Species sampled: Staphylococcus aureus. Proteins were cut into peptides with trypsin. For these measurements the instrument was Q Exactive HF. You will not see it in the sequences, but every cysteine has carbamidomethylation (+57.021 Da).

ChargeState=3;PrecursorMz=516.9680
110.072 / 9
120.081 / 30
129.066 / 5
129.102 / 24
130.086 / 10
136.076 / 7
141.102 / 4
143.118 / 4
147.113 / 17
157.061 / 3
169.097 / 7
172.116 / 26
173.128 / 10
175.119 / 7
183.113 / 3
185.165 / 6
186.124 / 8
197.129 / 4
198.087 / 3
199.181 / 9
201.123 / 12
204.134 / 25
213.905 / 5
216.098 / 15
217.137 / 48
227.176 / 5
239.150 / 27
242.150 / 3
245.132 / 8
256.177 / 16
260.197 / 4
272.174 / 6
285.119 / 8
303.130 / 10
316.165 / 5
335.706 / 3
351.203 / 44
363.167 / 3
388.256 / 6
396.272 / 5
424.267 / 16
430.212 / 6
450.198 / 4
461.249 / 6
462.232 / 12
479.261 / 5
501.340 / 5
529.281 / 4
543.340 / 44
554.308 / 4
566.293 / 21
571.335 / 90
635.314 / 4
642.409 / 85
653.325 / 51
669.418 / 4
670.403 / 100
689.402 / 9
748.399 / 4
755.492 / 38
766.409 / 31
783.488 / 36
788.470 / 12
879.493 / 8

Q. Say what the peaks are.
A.
ion	m/z
b2-17(2+)	120.081
y1-18	129.102
y1-17	130.086
PA-28 internal	141.102
y1	147.113
PA internal	169.097
LS-28 internal	173.128
LS-18 internal	183.113
y2-18	186.124
SQ-18 internal	198.087
IL-28 internal	199.181
LS internal	201.123
y2	204.134
SQ internal	216.098
IL internal	227.176
b2-17	239.150
b2	256.177
SSQ-18 internal	285.119
SSQ internal	303.130
PAF internal	316.165
b6(2+)	335.706
y3	351.203
SQF internal	363.167
a4	396.272
b4	424.267
SSQF internal	450.198
y4-18	461.249
y4-17	462.232
y4	479.261
a5	543.340
b5-17	554.308
y5	566.293
b5	571.335
y6-18	635.314
a6	642.409
y6	653.325
b6	670.403
y7-18	748.399
a7	755.492
y7	766.409
b7	783.488
y8	879.493

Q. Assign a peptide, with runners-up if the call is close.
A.
#1 VRPAFVILSSQFGK [almost certain]

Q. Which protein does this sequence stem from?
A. Farnesyl pyrophosphate synthetase (hepT, A0A8G2HXU3), residues 43 to 56; it is shared, with other genes numbering 10.

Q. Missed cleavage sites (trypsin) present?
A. None present.